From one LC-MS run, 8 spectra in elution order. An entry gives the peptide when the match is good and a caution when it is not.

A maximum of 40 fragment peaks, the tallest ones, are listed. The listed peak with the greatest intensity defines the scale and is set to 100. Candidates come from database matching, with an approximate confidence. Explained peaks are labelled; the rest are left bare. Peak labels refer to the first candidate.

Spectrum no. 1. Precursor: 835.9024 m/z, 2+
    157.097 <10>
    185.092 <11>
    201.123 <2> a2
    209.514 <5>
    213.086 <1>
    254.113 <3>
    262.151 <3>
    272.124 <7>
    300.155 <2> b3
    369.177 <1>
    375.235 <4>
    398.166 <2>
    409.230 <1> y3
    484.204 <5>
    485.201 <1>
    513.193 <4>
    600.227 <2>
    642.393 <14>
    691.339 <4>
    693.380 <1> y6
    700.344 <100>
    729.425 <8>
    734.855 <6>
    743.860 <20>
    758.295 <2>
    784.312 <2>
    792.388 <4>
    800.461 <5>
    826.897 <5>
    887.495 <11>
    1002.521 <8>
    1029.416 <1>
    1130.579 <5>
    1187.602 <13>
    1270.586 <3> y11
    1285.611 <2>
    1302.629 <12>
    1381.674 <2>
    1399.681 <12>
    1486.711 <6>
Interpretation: EVAVDTETMGLNPHR at M+2
Confidence: 40%

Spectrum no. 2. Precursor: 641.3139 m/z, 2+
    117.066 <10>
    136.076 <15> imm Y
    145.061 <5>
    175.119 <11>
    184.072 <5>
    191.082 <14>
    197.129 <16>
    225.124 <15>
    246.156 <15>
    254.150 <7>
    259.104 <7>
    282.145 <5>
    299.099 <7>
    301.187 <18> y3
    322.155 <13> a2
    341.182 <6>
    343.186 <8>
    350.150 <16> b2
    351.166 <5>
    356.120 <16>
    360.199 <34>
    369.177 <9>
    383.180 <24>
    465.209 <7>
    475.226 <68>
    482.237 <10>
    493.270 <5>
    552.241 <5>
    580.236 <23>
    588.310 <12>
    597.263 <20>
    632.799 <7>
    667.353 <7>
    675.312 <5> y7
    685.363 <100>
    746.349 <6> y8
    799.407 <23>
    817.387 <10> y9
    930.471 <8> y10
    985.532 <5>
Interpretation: YWLAAGGMEPGK at M+2
Confidence: 90%
Mods: none
Chemical formula: C59H86N14O16S
Share of listed intensity explained: 15%
Bonds covered: 5 of 11
Protein: Nitrate/nitrite binding protein NrtA (nrtA, P73452)

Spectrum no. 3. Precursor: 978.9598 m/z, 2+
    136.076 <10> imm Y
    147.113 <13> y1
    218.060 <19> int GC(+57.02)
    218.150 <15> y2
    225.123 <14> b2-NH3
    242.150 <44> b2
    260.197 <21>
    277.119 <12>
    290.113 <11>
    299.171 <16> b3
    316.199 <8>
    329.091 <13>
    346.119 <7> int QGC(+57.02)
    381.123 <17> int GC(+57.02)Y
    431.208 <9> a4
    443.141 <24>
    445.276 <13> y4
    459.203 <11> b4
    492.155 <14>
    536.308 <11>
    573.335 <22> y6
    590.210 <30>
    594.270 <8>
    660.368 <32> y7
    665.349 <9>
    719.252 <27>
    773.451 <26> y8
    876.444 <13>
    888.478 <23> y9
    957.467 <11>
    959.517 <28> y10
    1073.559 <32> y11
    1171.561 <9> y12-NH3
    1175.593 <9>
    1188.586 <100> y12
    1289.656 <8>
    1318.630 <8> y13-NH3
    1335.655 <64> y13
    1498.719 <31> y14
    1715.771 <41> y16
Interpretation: LQGC(+57.02)YFN(+0.98)NADLSGANLAK
Confidence: 90%
Other candidates: LQGC(+57.02)YFNN(+0.98)ADLSGANLAK (confidence 5%)
The site of the modification is ambiguous.
Mods: carbamidomethylation on C4 and deamidation on N7
Chemical formula: C84H129N23O29S
Share of listed intensity explained: 72%
Bonds covered: 14 of 17
Protein: Sll0414 protein (sll0414, Q55112)

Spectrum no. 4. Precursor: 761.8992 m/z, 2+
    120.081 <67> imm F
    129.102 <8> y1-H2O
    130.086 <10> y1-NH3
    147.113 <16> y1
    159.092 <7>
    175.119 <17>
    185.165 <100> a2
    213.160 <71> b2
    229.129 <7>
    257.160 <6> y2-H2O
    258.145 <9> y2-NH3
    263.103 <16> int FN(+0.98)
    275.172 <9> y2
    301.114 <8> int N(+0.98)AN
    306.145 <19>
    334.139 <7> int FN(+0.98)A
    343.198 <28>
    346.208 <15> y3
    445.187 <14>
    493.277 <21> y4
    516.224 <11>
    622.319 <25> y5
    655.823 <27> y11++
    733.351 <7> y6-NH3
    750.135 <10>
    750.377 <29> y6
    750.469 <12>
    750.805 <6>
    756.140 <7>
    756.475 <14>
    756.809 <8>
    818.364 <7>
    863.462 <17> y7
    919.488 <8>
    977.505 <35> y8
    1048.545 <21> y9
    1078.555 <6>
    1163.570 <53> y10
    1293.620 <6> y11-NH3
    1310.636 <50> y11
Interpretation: LVFN(+0.98)ANLQEFAQK
Confidence: 99%
Mods: deamidation on N4
Chemical formula: C70H107N17O21
Share of listed intensity explained: 78%
Bonds covered: 11 of 12
Protein: Slr0326 protein (slr0326, Q55533)

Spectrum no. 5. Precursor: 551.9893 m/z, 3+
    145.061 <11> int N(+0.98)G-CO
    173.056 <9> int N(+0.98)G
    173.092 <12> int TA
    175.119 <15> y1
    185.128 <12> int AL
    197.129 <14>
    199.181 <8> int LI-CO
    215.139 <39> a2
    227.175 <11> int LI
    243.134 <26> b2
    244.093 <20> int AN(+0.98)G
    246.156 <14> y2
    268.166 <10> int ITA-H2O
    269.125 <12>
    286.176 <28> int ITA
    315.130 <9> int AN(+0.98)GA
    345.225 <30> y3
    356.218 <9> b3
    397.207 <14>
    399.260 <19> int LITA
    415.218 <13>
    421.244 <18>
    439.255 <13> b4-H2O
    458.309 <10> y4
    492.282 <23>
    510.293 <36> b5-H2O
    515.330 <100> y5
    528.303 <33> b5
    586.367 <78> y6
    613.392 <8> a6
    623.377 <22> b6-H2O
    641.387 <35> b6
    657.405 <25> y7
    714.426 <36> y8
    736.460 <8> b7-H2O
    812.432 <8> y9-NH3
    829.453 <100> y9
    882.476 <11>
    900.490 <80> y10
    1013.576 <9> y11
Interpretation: ELITALIAN(+0.98)GAAGLVAR
Confidence: 99%
Mods: deamidation on N9
Chemical formula: C73H128N20O23
Share of listed intensity explained: 89%
Bonds covered: 14 of 16
Protein: Slr1275 protein (slr1275, P74187)

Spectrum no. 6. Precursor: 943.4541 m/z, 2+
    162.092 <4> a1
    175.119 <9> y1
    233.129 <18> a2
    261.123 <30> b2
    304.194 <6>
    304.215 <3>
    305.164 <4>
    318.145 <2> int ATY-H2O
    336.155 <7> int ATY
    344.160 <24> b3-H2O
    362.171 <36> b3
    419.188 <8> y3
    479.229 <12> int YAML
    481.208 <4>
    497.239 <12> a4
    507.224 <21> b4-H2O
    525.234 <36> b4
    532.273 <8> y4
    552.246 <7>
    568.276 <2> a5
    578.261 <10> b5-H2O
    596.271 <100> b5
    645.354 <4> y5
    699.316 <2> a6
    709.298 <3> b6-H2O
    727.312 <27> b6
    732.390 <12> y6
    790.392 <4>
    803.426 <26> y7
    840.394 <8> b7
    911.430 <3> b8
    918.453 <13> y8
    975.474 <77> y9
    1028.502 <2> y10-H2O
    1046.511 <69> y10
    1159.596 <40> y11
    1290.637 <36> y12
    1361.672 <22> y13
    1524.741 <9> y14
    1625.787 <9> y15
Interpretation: (+26.02)-YATYAMLAGDASILDER
Confidence: 90%
Mods: an acetaldehyde adduct on the N-terminus
Share of listed intensity explained: 96%
Bonds covered: 14 of 16
Protein: Allophycocyanin beta chain (apcB, Q01952)

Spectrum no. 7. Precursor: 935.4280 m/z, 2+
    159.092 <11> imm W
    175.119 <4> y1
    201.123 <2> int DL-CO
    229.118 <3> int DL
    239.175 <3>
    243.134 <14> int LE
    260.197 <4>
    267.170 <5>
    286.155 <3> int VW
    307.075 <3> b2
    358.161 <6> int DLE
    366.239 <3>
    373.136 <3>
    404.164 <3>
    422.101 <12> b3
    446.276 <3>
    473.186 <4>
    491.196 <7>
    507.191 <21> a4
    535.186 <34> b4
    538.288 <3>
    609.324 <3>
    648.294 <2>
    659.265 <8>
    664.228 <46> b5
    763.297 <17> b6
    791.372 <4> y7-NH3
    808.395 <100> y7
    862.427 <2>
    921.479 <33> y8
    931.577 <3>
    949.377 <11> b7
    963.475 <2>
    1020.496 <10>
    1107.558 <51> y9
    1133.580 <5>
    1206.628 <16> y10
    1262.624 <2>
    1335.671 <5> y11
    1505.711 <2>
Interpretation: C(+39.99)YDLEVWLPSANTYR
Confidence: 75%

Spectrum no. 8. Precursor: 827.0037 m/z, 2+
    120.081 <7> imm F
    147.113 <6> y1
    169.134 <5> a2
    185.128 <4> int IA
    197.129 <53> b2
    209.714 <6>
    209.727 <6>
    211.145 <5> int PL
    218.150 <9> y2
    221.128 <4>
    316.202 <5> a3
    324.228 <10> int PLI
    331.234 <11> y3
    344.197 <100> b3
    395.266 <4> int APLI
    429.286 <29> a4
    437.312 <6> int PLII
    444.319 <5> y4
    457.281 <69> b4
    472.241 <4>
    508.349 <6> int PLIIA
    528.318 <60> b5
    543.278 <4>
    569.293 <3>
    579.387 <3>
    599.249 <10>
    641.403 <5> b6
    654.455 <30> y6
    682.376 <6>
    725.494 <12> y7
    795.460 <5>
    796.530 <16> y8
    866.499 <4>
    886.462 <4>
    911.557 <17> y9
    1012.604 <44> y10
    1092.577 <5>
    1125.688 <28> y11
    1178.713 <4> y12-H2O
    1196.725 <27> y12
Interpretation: (+26.02)-LGFIALTDAAPLIIAK
Confidence: 90%
Mods: an acetaldehyde adduct on the N-terminus
Share of listed intensity explained: 90%
Bonds covered: 13 of 15
Protein: Nitrate/nitrite binding protein NrtA (nrtA, P73452)

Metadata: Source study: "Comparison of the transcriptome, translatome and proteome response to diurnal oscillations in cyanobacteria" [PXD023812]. Species sampled: Synechocystis sp. PCC 6803 substr. GT-I. Sample conditions: strain: PCC 6803 substrain GT-I; material: cells; medium: BG-11; setting: turbidostat photobioreactor, artificial day-night light regime, 7% CO2. Protease for the digest: trypsin. MS2 spectra: HCD, acquired on Q Exactive HF.